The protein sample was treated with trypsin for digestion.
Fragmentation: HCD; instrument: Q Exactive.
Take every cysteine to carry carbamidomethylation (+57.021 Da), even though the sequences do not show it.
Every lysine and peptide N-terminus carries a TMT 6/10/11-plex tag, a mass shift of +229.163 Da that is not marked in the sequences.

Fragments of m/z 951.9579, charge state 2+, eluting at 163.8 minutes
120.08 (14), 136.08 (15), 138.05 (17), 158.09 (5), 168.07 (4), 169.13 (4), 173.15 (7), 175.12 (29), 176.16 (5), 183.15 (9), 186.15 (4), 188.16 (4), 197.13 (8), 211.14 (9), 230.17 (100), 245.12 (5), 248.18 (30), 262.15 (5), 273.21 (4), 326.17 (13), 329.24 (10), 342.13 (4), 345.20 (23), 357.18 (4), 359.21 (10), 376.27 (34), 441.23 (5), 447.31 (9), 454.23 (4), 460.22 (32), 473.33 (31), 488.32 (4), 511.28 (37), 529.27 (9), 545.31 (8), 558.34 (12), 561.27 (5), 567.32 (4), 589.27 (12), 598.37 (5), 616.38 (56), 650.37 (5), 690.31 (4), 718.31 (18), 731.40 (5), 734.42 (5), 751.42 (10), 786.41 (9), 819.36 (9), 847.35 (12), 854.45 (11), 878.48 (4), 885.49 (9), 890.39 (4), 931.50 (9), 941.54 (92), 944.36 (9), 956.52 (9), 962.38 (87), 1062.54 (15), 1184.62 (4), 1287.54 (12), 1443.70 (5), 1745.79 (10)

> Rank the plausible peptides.
DDEEEDPLDQLISR [0.99]

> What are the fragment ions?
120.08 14 none
136.08 15 none
138.05 17 none
158.09 5 y1-NH3
168.07 4 none
169.13 4 none
173.15 7 none
175.12 29 y1
176.16 5 none
183.15 9 int. PL-CO
186.15 4 none
188.16 4 none
197.13 8 none
211.14 9 int. PL
230.17 100 intact tag
245.12 5 y2-NH3
248.18 30 none
262.15 5 y2
273.21 4 none
326.17 13 int. DPL
329.24 10 none
342.13 4 int. EDP
345.20 23 b1
357.18 4 int. LDQ
359.21 10 none
376.27 34 none
441.23 5 none
447.31 9 none
454.23 4 int. PLDQ
460.22 32 b2
473.33 31 none
488.32 4 y4
511.28 37 none
529.27 9 none
545.31 8 none
558.34 12 none
561.27 5 a3
567.32 4 int. PLDQL
589.27 12 b3
598.37 5 y5-H2O
616.38 56 y5
650.37 5 none
690.31 4 a4
718.31 18 b4
731.40 5 y6
734.42 5 none
751.42 10 none
786.41 9 none
819.36 9 a5
847.35 12 b5
854.45 11 none
878.48 4 none
885.49 9 none
890.39 4 none
931.50 9 none
941.54 92 y8
944.36 9 b6-H2O
956.52 9 none
962.38 87 b6
1062.54 15 none
1184.62 4 none
1287.54 12 b9
1443.70 5 y12
1745.79 10 none

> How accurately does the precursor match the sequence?
The theoretical value, m/z 951.9601, yields a relative error of -2.3 ppm.

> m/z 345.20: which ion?
Peak m/z 345.20 -> b1: the first residue (D), charge 1+.